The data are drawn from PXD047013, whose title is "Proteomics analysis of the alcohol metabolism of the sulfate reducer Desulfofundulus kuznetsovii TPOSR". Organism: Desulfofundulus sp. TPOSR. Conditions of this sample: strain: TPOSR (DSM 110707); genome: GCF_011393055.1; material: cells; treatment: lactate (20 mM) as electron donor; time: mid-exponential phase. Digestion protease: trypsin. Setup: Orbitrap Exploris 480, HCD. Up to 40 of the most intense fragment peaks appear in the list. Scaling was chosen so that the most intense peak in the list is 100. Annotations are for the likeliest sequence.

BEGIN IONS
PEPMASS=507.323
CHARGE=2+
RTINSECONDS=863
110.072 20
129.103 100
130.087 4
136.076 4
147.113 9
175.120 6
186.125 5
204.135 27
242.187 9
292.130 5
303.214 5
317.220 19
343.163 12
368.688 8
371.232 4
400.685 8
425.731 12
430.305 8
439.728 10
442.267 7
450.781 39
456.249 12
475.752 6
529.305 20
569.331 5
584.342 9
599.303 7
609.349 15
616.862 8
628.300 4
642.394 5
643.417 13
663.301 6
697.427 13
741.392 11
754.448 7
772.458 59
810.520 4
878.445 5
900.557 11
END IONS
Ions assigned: 129.103 y1-H2O | 772.458 y7 | 450.781 y8²⁺ | 204.135 y2 | 317.220 y3 | 697.427 b6 | 643.417 y6 | 343.163 int(ENV) | 456.249 int(ENVI) | 900.557 y8 | 242.187 b2 | 147.113 y1 | 584.342 b5 | 430.305 y4 | 442.267 y8-NH3²⁺ | 754.448 y7-H2O | 186.125 y2-H2O | 130.087 y1-NH3 | 371.232 b3
Leading candidate: LKENVIIGK, 99%
Mods: none | Calculated mass: 1012.6281 Da | Share of listed intensity explained: 68% | Protein: DNA-directed RNA polymerase subunit beta' (rpoC, A0A1M6LZ86) | Residues: 1116-1124 | Neutral mass: 1012.631 Da | Residues the ladder does not order: N4-V5